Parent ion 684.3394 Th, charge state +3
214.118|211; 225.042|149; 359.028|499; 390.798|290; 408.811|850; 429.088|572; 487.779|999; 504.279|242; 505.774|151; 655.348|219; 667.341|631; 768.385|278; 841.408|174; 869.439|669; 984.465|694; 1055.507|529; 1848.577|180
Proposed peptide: VNQPSKENVADTTYEVTR (prob. 0.90)
PTMs: none; Error: -0.2 ppm; Share of listed intensity explained: 44%; Bonds covered: 7 of 17; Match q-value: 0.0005; Measured neutral mass: 2049.996 Da
Assigned peaks: y4 (504.28), y5 (667.34), y6 (768.39), y7 (869.44), y8 (984.47), y9 (1055.51), b2 (214.12)

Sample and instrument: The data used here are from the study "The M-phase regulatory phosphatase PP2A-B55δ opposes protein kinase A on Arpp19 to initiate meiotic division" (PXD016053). Species sampled: Xenopus laevis. Digestion protease: trypsin. Instrument | Q Exactive Plus.